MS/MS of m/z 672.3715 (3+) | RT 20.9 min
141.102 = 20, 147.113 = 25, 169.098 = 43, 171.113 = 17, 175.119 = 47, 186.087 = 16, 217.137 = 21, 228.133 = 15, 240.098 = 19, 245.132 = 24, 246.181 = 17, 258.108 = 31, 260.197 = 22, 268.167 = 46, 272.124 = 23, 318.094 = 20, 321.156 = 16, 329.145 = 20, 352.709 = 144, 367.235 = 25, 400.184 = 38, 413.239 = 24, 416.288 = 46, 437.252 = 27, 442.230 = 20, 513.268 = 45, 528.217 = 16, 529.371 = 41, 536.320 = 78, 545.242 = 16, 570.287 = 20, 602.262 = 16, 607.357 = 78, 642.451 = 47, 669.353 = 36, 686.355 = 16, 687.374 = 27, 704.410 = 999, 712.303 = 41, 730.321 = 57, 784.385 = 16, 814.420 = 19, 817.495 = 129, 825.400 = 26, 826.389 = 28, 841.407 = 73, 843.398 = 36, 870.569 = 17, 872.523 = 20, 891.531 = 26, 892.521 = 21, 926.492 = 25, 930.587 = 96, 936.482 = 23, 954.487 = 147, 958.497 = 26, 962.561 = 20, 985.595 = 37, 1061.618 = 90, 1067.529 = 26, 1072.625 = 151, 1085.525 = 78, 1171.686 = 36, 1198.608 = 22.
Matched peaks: internal PA-CO 141.102 | internal PA 169.098 | internal IG 171.113 | y1+ 175.119 | internal IM-CO 217.137 | internal EQ-H2O 240.098 | internal IM 245.132 | internal EQ 258.108 | internal PAV 268.167 | b3+ 272.124 | y2-NH3+ 321.156 | internal AEQ 329.145 | y6++ 352.709 | internal PAVV 367.235 | b4+ 400.184 | y3+ 437.252 | internal AEQI 442.230 | b5+ 513.268 | y4+ 536.320 | b6+ 570.287 | y5+ 607.357 | b7+ 669.353 | y6+ 704.410 | b8+ 784.385 | y7+ 817.495 | b9+ 841.407 | a10+ 926.492 | y8+ 930.587 | b10-H2O+ 936.482 | b10+ 954.487 | y9+ 1061.618 | b11-H2O+ 1067.529 | b11+ 1085.525 | b12+ 1198.608
Peptide call: AAEQIGVDGIMLLPAVVYR
Reliability: 0.99
PTMs: none
Chemical formula: C91H151N23O26S
Theoretical neutral mass: 2014.0921 Da
Intensity explained: 74%
Backbone bonds with an ion: 15 of 18
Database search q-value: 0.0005
Order not fixed by the main ion series: A1-E3, V17-Y18

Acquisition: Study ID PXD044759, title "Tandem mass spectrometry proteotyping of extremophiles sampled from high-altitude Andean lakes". Environmental isolates cultivated from high-altitude Andean lakes were identified by tandem mass spectrometry proteotyping and compared with 16S rRNA gene sequencing. This dataset holds the shotgun proteome of isolate SS13, a potential new genus related to Chromatiaceae/Alteromonadaceae, searched against a Rheinheimera pan-proteome and its own genome-derived database. Sample conditions: organism: unclassified Chromatiaceae bacterium; strain: isolate SS13; material: cells. The digestion used trypsin. The instrument was Q Exactive HF.